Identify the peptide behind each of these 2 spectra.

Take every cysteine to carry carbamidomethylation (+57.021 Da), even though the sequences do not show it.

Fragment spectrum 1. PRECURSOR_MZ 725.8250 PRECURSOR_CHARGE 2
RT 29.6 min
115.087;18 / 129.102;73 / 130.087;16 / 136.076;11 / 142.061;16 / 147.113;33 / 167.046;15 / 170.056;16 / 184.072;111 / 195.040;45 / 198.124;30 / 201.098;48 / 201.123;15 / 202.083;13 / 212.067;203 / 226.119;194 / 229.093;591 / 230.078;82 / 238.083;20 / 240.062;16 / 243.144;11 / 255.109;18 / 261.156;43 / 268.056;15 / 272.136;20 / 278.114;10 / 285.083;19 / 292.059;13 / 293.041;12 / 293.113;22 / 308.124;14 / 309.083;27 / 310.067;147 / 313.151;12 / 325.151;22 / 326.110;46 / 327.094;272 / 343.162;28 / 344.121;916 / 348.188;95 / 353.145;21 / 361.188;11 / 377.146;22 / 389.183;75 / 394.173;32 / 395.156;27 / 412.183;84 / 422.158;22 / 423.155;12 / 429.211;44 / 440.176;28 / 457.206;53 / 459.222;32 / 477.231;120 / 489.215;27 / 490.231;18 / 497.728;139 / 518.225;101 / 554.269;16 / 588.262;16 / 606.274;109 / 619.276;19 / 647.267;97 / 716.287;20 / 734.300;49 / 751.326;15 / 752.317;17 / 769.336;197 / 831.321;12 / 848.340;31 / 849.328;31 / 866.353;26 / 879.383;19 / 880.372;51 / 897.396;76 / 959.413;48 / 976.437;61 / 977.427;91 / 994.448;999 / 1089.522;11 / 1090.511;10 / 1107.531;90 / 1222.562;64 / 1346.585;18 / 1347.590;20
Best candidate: NNDLPQYEESNK
ID confidence: 0.99
Monoisotopic mass: 1449.6372 Da; Intensity explained: 85%; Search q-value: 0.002
Identified fragments:
147.113 y1
261.156 y2
348.188 y3
477.231 y4
606.274 y5
769.336 y6
897.396 y7
994.448 y8
497.728 y8^2
1107.531 y9
554.269 y9^2
1222.562 y10
229.093 b2
344.121 b3
457.206 b4
129.102 y1-H2O
130.087 y1-NH3
243.144 y2-H2O
459.222 y4-H2O
588.262 y5-H2O
751.326 y6-H2O
752.317 y6-NH3
879.383 y7-H2O
880.372 y7-NH3
976.437 y8-H2O
977.427 y8-NH3
489.215 y8-NH3^2
1089.522 y9-H2O
1090.511 y9-NH3
212.067 b2-NH3
326.110 b3-H2O
327.094 b3-NH3
440.176 b4-NH3
201.098 a2
429.211 a4
184.072 internal SN-H2O
198.124 internal PQ-CO
202.083 internal SN
226.119 internal PQ
230.078 internal ND
293.113 internal YE
343.162 internal NDL
389.183 internal PQY
422.158 internal YEE
518.225 internal PQYE
647.267 internal PQYEE
734.300 internal PQYEES
136.076 imm Y

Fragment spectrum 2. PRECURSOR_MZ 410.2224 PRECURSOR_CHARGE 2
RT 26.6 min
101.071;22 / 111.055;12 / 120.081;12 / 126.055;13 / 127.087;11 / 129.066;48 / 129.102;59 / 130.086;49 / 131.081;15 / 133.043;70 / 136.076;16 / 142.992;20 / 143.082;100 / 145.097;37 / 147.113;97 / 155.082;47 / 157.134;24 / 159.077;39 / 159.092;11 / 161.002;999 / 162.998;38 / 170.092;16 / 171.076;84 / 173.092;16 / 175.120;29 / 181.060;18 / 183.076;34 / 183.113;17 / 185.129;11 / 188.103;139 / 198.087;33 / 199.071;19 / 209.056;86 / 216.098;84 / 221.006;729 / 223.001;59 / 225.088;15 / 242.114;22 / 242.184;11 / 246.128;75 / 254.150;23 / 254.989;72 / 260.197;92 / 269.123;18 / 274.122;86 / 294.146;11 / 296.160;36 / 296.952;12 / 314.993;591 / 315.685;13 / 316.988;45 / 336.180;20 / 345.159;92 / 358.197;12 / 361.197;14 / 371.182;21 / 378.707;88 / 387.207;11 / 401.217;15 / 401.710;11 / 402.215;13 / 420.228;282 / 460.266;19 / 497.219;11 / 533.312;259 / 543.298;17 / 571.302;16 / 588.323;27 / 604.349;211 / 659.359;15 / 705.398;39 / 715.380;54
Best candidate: NTAICIK
ID confidence: 0.98
Monoisotopic mass: 818.4320 Da; Intensity explained: 29%; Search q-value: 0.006
Identified fragments:
147.113 y1
260.197 y2
420.228 y3
533.312 y4
604.349 y5
705.398 y6
216.098 b2
129.102 y1-H2O
130.086 y1-NH3
242.184 y2-H2O
402.215 y3-H2O
198.087 b2-H2O
199.071 b2-NH3
269.123 b3-H2O
188.103 a2
401.217 precursor-H2O^2
401.710 precursor-NH3^2
345.159 internal AIC
387.207 internal ICI
133.043 imm C(cam)

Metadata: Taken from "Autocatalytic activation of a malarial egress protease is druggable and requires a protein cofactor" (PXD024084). The sample comes from Plasmodium falciparum 3D7. The study examines how the malaria parasite egress protease SERA6 is activated at egress. Internally HA-tagged SERA6 (SERA6-mTAP) was immunoprecipitated from schizonts sampled over the course of egress. Coomassie-stained gel bands were analysed by peptide mapping to define the processed SERA6 species and co-purifying proteins. The sample: material: schizonts (in human erythrocytes); extract: anti-HA immunoprecipitate, SDS-PAGE gel band; fraction: gel band F. Protease for the digest: trypsin. The instrument in this experiment was Orbitrap Fusion Lumos; ions were fragmented by HCD.